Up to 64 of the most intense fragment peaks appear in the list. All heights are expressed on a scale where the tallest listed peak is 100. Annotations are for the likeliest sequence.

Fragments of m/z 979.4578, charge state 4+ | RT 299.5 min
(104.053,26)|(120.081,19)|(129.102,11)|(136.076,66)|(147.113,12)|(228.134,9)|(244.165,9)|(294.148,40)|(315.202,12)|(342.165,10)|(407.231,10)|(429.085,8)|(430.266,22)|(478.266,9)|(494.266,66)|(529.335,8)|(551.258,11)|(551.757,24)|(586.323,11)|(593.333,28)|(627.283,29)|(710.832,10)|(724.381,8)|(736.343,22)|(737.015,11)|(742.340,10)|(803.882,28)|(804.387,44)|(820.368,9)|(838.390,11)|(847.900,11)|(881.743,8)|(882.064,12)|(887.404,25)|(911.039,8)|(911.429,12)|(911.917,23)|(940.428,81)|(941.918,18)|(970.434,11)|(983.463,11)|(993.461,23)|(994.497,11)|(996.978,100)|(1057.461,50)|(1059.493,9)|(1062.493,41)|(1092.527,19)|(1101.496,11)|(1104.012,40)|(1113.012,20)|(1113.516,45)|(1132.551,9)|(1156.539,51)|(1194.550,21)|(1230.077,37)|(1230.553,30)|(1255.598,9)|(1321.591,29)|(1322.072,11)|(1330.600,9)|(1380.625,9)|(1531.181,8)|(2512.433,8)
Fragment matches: 996.978 (b18++); 940.428 (b17++); 136.076 (Y immonium); 494.266 (y4+); 1156.539 (y10+); 1057.461 (y9+); 1113.516 (b20++ M+1); 804.387 (b14++ M+1); 1062.493 (b19++); 1104.012 (b20-H2O++); 294.148 (y2+); 1230.077 (b22++); 1230.553 (b10-H2O+); 1321.591 (b24-H2O++); 627.283 (b17+++); 593.333 (y5+); 803.882 (b14++); 104.053 (M immonium); 887.404 (b24+++); 911.917 (b16++); 430.266 (y4-CH4SO+); 1194.550 (b21++); 1113.012 (b20++); 120.081 (F immonium); 147.113 (y1+); 551.258 (b9++); 838.390 (y7-NH3+); 129.102 (y1-H2O+); 970.434 (y8+); 1322.072 (b24-NH3++); 1101.496 (b9+); 742.340 (b20+++); 710.832 (b12++); 407.231 (y3+); 1330.600 (b24++); 1255.598 (y11+); 820.368 (b22+++); 724.381 (y6+); 529.335 (y5-CH4SO+)
Candidate: FRGQERPDDFTASVSEGIMTYANSVVSDMMVSIM(ox)K
Confidence: near certain
Next best: none close
Modifications: oxidation on M34 | Formula: C166H264N44O57S4 | Theoretical neutral mass: 3913.7995 Da | Matched intensity: 79% | Backbone bonds with an ion: 20 of 34 | Source protein: A-kinase anchor protein 3 (AKAP3, O75969) | Residues: 268-302 | Protein's organism: Homo sapiens

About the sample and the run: The sample was sourced from Homo sapiens. Conditions of this sample: material: ejaculated spermatozoa. Digestion was done with trypsin. Fragmentation method: HCD.